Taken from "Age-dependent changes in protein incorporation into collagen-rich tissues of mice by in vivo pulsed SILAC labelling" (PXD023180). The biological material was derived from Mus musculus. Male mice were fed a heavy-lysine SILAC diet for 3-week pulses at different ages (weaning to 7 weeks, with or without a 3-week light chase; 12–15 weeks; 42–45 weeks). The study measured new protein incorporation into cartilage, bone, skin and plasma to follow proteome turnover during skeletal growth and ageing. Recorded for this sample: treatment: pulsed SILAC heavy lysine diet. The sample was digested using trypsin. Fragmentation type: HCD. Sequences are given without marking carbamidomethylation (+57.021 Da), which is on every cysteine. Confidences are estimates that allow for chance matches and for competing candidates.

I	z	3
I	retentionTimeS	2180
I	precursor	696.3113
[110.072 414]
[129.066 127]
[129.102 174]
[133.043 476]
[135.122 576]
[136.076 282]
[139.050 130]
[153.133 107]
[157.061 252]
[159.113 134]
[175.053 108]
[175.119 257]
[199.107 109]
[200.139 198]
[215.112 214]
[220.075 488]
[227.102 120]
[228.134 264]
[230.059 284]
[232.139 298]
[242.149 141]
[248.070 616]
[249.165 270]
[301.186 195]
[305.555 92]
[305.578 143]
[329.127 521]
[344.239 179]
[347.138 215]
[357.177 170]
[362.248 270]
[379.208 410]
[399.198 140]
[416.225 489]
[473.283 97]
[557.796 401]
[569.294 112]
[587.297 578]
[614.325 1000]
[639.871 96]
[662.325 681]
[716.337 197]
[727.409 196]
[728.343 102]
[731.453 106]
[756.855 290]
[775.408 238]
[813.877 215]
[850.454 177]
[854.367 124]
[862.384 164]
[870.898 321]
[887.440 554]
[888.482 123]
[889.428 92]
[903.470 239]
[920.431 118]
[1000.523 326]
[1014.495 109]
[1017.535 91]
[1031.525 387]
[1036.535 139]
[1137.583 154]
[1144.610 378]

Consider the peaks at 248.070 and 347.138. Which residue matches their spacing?
The residue mass of valine (V) is 99.068, which matches the gap of 99.068.

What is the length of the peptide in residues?
A total of 19 residues.

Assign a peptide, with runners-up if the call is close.
CSVNNGGCTHLCLPTPGSR
Reliability: 0.99
Lower-ranked matches: none found

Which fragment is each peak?
110.072,H immonium
133.043,a1
175.119,y1
199.107,int PT
220.075,a2
230.059,b2-H2O
248.070,b2
329.127,b3-H2O
347.138,b3
399.198,y4-NH3
416.225,y4
569.294,y10++
614.325,y6
727.409,y7
728.343,y13++
756.855,y14++
813.877,y15++
862.384,y16-NH3++
870.898,y16++
887.440,y8
920.431,y17++
1000.523,y9
1137.583,y10

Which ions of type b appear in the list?
b2 and b3.

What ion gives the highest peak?
m/z 614.325 = y6; the last 6 residues (PTPGSR), charge 1+.

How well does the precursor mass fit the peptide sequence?
The m/z should be 696.3120 in theory, so the error is -1.0 ppm.

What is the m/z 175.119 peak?
m/z 175.119 is labelled y1, which refers to the last residue (R), charge 1+.